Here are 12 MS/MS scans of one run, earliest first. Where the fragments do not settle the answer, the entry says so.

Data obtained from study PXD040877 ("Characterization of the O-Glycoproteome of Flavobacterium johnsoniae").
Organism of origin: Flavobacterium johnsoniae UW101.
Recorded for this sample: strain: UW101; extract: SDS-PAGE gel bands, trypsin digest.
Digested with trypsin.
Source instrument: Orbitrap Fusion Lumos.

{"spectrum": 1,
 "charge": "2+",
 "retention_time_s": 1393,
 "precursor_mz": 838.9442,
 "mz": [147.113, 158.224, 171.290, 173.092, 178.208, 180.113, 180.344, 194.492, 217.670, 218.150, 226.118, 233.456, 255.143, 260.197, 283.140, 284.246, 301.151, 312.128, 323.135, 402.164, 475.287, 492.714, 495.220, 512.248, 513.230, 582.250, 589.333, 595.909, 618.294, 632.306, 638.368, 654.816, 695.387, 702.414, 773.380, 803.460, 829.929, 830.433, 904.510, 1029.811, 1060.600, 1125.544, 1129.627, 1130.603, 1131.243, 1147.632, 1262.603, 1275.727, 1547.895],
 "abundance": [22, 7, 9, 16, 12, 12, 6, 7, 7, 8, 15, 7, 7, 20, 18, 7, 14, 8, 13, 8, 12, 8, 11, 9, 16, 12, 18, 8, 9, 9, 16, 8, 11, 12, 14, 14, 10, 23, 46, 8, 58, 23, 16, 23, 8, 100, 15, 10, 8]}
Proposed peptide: ATDNKSGVTTLNNTIK [firm, 99%]
Interpreted peaks: 147.113 y1 | 260.197 y2 | 475.287 y4 | 589.333 y5 | 702.414 y6 | 803.460 y7 | 904.510 y8 | 1060.600 y10 | 1147.632 y11 | 1275.727 y12 | 638.368 y12^2 | 695.387 y13^2 | 173.092 b2 | 402.164 b4 | 773.380 b8 | 1129.627 y11-18 | 1130.603 y11-17 | 512.248 b5-18 | 513.230 b5-17 | 830.433 precursor-17^2

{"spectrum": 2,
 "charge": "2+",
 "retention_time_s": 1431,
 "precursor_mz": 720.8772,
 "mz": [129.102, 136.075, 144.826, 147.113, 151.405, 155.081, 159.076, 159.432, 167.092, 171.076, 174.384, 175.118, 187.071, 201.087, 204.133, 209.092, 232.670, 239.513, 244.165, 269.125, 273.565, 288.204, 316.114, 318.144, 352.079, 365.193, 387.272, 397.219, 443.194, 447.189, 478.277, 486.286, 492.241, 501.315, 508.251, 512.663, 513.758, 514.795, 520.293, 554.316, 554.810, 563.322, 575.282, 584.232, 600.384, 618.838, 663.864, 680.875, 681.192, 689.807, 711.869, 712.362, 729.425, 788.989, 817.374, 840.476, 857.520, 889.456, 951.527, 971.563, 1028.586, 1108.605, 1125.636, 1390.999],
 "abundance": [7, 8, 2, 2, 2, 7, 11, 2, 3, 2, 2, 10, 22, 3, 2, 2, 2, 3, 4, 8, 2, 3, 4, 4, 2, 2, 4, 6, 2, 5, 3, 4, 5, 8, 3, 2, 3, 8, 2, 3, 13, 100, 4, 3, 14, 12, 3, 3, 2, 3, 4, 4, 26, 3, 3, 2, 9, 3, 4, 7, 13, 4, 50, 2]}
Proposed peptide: DAEPGNKEVNVLR [firm, 99%]
Interpreted peaks: 175.118 y1 | 288.204 y2 | 387.272 y3 | 501.315 y4 | 600.384 y5 | 729.425 y6 | 857.520 y7 | 971.563 y8 | 486.286 y8^2 | 1028.586 y9 | 514.795 y9^2 | 1125.636 y10 | 563.322 y10^2 | 187.071 b2 | 316.114 b3 | 584.232 b6 | 1108.605 y10-17 | 554.316 y10-18^2 | 554.810 y10-17^2 | 618.838 y11-18^2 | 159.076 a2 | 711.869 precursor-18^2 | 712.362 precursor-17^2 | 155.081 int(PG) | 201.087 int(AE) | 269.125 int(PGN) | 397.219 int(PGNK)

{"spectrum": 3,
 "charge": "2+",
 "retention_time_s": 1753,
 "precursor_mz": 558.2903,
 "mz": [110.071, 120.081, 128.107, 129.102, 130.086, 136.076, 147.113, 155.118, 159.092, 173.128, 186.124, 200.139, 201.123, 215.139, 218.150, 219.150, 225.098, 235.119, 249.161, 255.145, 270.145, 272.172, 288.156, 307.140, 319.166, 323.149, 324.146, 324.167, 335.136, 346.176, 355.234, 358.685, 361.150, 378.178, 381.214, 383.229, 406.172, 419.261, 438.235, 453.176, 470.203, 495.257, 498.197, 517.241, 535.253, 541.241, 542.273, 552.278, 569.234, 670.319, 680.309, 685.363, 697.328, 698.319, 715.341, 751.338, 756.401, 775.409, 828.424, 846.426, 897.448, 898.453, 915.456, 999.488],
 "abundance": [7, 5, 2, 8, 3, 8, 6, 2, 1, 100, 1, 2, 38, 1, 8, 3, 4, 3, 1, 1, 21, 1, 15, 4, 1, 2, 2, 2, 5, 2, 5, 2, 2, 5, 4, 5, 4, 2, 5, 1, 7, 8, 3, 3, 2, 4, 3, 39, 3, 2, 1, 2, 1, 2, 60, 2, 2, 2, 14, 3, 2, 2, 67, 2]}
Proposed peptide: SLSLYGGGYAK [firm, 99%]
Interpreted peaks: 147.113 y1 | 218.150 y2 | 381.214 y3 | 438.235 y4 | 495.257 y5 | 552.278 y6 | 715.341 y7 | 828.424 y8 | 915.456 y9 | 201.123 b2 | 288.156 b3 | 129.102 y1-18 | 130.086 y1-17 | 200.139 y2-18 | 535.253 y6-17 | 698.319 y7-17 | 897.448 y9-18 | 270.145 b3-18 | 383.229 b4-18 | 173.128 a2 | 335.136 int(YGGG) | 136.076 imm. Y | 898.453 y9-18 iso1
Probable co-eluting peptide: VSHWPHFVEIDQAHESGKK (4+), giving 324.167 b3 | 419.261 y4 | 685.363 y6 | 756.401 y7 | 999.488 y9

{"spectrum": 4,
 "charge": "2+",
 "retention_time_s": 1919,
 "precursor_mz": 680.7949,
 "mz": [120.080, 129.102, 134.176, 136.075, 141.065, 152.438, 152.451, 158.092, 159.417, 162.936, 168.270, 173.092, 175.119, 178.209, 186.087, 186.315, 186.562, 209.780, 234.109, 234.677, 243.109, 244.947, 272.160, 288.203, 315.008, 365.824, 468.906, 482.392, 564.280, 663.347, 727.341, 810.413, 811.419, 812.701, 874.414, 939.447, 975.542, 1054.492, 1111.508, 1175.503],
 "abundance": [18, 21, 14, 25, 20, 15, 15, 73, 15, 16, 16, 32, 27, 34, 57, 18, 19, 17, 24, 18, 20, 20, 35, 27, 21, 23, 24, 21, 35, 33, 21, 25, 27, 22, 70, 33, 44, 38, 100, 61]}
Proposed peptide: NAGDEFYM(+15.99)EIR [firm, 99%]
Interpreted peaks: 175.119 y1 | 288.203 y2 | 564.280 y4 | 727.341 y5 | 874.414 y6 | 1175.503 y9 | 186.087 b2 | 243.109 b3 | 663.347 y5-64 | 810.413 y6-64 | 1111.508 y9-64 | 158.092 a2 | 120.080 imm. F | 136.075 imm. Y

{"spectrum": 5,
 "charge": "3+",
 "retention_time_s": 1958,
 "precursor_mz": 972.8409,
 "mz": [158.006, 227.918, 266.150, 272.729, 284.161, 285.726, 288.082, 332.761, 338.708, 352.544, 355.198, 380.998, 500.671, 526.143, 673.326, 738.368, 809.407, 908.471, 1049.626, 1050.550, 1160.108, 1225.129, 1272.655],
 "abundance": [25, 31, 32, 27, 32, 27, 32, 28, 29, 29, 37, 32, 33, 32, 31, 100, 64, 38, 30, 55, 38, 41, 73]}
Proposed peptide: LTSAPAGTNVNVYAHKEIAAVAPYTTEK [tentative, 60%]
Interpreted peaks: 738.368 y6 | 809.407 y7 | 908.471 y8 | 1050.550 y10 | 1160.108 y21^2 | 1272.655 y24^2 | 284.161 b3-18 | 355.198 b4-18

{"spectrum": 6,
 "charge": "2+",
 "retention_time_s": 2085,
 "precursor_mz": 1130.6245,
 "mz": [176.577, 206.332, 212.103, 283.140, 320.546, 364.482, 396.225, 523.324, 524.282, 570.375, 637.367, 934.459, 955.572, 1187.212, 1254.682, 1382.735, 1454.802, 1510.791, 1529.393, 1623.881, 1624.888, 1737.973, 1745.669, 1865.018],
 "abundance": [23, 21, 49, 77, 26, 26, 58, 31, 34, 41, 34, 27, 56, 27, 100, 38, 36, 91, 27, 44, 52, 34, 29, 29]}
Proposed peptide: NPAIQIIGAQPSDGSQIPGIRK [good, 90%]
Interpreted peaks: 570.375 y5 | 955.572 y9 | 1254.682 y12 | 1382.735 y13 | 1510.791 y15 | 1623.881 y16 | 1865.018 y18 | 212.103 b2 | 283.140 b3 | 396.225 b4 | 524.282 b5 | 637.367 b6 | 523.324 int(PAIQI) | 1624.888 y16 iso1

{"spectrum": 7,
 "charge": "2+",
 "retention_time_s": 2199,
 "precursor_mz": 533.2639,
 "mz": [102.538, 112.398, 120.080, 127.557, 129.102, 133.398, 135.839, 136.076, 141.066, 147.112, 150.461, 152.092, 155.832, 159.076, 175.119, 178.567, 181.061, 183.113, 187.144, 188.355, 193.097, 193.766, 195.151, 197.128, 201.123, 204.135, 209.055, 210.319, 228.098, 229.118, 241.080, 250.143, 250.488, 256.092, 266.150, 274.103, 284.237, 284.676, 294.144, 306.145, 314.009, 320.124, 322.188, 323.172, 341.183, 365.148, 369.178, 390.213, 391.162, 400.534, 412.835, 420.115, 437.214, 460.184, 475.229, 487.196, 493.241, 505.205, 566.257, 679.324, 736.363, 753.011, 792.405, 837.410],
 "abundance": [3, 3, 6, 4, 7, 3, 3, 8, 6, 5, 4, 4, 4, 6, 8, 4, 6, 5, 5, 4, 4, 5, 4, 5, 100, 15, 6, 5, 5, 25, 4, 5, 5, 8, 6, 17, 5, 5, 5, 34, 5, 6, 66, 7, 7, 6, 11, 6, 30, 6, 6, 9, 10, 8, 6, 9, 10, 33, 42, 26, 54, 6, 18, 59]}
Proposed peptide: DLTGIEDFR [firm, 99%]
Interpreted peaks: 175.119 y1 | 322.188 y2 | 437.214 y3 | 566.257 y4 | 736.363 y6 | 837.410 y7 | 229.118 b2 | 369.178 b4-18 | 201.123 a2 | 141.066 int(TG-18) | 159.076 int(TG) | 120.080 imm. F

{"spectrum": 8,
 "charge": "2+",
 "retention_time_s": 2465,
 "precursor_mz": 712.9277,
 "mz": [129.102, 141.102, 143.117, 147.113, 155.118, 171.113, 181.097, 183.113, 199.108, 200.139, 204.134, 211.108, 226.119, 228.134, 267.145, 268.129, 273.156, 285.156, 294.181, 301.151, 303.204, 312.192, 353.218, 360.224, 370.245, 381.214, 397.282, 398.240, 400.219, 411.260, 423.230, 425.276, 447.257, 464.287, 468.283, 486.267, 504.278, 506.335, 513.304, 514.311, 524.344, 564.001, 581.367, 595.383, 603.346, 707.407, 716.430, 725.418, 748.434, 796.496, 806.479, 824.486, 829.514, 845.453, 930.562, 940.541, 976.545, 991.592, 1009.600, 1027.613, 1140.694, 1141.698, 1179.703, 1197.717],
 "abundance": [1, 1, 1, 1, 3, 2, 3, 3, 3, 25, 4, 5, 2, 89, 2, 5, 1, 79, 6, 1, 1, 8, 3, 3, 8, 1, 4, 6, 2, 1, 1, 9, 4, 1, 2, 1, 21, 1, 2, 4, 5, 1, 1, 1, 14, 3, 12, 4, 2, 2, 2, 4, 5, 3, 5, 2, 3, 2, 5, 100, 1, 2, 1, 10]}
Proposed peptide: NLGIPTIIVGSGVGK [firm, 99%]
Interpreted peaks: 147.113 y1 | 204.134 y2 | 303.204 y3 | 360.224 y4 | 447.257 y5 | 504.278 y6 | 603.346 y7 | 716.430 y8 | 829.514 y9 | 930.562 y10 | 1027.613 y11 | 514.311 y11^2 | 1140.694 y12 | 1197.717 y13 | 228.134 b2 | 285.156 b3 | 398.240 b4 | 129.102 y1-18 | 486.267 y6-18 | 1009.600 y11-18 | 1179.703 y13-18 | 211.108 b2-17 | 267.145 b3-18 | 268.129 b3-17 | 381.214 b4-17 | 200.139 a2 | 370.245 a4 | 143.117 int(LG-28) | 171.113 int(LG) | 181.097 int(PT-18) | 199.108 int(PT) | 294.181 int(IPT-18) | 301.151 int(VGSG) | 312.192 int(IPT) | 425.276 int(IPTI) | 524.344 int(PTIIV) | 581.367 int(PTIIVG) | 1141.698 y12 iso1

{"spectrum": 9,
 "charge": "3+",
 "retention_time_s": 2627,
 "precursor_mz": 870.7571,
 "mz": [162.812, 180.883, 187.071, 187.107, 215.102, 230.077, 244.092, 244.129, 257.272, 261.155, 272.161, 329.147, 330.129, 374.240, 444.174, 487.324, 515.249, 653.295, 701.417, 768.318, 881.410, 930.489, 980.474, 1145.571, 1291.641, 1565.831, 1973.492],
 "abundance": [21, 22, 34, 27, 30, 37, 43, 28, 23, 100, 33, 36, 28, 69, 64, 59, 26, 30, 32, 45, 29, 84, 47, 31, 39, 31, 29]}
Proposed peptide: GEDQTAVIKDDFFDVNDVDILNK [good, 90%]
Interpreted peaks: 261.155 y2 | 374.240 y3 | 487.324 y4 | 701.417 y6 | 930.489 y8 | 1291.641 y11 | 187.071 b2 | 244.129 y2-17 | 187.107 int(DV-28) | 215.102 int(DV) | 230.077 int(ND) | 244.092 int(DQ) | 272.161 int(TAV) | 329.147 int(DVN) | 330.129 int(DVD) | 444.174 int(DVND)

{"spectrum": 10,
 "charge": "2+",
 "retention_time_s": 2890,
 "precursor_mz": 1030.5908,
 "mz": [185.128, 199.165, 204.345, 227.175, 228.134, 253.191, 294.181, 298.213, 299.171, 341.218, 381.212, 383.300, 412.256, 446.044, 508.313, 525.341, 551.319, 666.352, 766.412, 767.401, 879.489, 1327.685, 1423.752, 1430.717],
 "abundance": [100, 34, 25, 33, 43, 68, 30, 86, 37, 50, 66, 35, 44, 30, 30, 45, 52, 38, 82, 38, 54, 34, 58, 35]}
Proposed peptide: LAILNLTNNTLLTNAVSFK [good, 90%]
Interpreted peaks: 294.181 y2 | 381.212 y3 | 551.319 y5 | 766.412 y7 | 879.489 y8 | 185.128 b2 | 298.213 b3 | 525.341 b5 | 508.313 b5-17 | 227.175 int(IL) | 228.134 int(LN) | 341.218 int(ILN) | 412.256 int(AILN)

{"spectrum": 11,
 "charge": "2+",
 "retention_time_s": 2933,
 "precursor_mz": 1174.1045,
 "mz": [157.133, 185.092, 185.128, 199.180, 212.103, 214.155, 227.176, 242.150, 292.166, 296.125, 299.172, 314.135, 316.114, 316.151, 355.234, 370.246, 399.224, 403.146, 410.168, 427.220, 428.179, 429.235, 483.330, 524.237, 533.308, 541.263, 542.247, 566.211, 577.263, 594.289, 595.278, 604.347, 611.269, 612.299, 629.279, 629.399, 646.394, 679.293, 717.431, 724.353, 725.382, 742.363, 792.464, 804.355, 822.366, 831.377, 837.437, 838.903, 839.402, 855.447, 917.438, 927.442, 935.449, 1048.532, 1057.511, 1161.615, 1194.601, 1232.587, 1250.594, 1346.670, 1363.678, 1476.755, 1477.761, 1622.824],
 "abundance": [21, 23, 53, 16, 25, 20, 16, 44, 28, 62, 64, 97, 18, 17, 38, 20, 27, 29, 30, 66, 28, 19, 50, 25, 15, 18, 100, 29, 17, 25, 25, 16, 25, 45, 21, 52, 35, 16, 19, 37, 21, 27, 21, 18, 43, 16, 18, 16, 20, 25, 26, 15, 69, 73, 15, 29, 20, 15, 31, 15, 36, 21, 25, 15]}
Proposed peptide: IANPSEIDSLLSDEAYKQLIGA [good, 90%]
Interpreted peaks: 629.399 y6 | 792.464 y7 | 1194.601 y11 | 1622.824 y15 | 185.128 b2 | 299.172 b3 | 612.299 b6 | 725.382 b7 | 927.442 b9 | 242.150 y3-18 | 355.234 y4-18 | 594.289 b6-18 | 595.278 b6-17 | 157.133 a2

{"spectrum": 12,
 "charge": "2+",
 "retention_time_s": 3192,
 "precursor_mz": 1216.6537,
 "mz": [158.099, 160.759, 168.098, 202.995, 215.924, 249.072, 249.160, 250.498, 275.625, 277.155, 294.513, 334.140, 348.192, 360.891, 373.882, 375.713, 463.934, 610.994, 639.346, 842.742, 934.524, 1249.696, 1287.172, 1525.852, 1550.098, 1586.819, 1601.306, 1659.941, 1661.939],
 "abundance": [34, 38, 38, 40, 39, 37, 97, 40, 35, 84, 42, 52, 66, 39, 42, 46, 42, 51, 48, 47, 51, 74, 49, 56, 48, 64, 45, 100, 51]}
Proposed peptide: LYAFDYPLSLTTLSNLASTTIK [tentative, 60%]
Interpreted peaks: 934.524 y9 | 1249.696 y12 | 1659.941 y16 | 277.155 b2 | 348.192 b3 | 249.160 a2 | 334.140 int(AFD)